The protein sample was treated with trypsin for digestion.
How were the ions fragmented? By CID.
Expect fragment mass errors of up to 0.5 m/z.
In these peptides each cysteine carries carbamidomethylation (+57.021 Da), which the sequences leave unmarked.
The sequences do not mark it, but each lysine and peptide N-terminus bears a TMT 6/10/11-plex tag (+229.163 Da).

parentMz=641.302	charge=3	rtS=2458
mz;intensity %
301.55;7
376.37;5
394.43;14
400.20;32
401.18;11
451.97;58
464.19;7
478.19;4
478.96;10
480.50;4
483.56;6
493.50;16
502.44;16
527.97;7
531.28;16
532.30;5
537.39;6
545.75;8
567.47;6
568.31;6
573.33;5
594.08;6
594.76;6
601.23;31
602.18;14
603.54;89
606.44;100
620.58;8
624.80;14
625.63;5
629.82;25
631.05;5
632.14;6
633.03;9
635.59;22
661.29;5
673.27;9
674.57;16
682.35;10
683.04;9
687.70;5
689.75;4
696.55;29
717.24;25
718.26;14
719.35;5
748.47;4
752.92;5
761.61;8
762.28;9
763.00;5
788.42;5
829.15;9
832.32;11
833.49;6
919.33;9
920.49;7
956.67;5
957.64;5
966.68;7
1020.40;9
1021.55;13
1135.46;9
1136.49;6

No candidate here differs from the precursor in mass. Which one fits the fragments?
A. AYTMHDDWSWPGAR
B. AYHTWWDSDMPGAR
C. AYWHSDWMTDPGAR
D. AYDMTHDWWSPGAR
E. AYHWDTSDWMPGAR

E, namely AYHWDTSDWMPGAR. Matches (b and y ions) = 9 for A, 9 for B, 7 for C, 9 for D and 19 for E.

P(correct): 99%
Interpreted peaks: 394.43 [b4++], 400.20 [y4], 401.18 [y4 M+1], 451.97 [b5++], 464.19 [b2], 531.28 [y5], 532.30 [y5 M+1], 545.75 [b7++], 573.33 [a3], 601.23 [b3], 602.18 [b3 M+1], 603.54 [b8++], 635.59 [prec-H2O+++], 661.29 [y11++], 696.55 [b9++], 717.24 [y6], 718.26 [y6 M+1], 762.28 [b10++], 832.32 [y7], 833.49 [y7 M+1], 919.33 [y8], 1020.40 [y9], 1135.46 [y10], 1136.49 [y10 M+1]